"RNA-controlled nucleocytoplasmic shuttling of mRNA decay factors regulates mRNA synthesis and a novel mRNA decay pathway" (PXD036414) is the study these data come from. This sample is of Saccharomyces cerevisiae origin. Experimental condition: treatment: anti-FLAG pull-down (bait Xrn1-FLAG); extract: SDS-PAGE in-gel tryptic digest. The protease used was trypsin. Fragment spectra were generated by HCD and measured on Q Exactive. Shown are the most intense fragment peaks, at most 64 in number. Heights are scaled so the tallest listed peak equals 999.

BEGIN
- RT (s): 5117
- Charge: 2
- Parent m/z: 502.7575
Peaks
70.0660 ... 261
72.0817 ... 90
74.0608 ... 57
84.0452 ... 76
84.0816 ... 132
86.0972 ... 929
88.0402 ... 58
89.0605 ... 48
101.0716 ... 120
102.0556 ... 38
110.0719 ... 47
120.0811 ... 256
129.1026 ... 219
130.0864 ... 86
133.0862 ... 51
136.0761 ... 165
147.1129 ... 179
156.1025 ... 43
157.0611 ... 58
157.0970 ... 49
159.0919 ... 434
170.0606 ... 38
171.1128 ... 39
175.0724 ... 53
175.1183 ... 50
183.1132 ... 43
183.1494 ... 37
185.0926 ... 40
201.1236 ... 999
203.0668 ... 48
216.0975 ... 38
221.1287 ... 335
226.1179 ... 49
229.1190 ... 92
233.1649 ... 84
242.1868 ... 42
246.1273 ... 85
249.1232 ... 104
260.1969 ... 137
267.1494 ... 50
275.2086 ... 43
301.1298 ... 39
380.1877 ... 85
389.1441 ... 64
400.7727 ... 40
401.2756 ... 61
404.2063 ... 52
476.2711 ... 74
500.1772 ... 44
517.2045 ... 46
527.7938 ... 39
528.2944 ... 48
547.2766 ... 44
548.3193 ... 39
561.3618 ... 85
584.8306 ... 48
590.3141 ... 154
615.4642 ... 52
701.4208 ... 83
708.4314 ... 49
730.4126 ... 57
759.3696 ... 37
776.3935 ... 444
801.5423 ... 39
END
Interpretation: DIWNTDLK
Probability: 99%
Lower-ranked matches: none
Modifications: none; Molecular formula: C45H69N11O15; Calculated monoisotopic mass: 1003.4975 Da; Precursor error: +3.0 ppm; Explained intensity: 57%; From protein: DNA topoisomerase 2 (TOP2, P06786); Position in protein: 1153-1160; Taxon: Saccharomyces cerevisiae
Peak assignments: 147.11 [y1], 260.20 [y2], 476.27 [y4], 590.31 [y5], 776.39 [y6], 229.12 [b2], 129.10 [y1-18], 130.09 [y1-17], 242.19 [y2-18], 759.37 [y6-17], 380.19 [y6-17^2], 88.04 [a1], 201.12 [a2], 216.10 [internal-NT], 301.13 [internal-WN], 517.20 [internal-WNTD], 74.06 [immonium T], 84.08 [immonium K-17], 86.10 [immonium L/I], 159.09 [immonium W]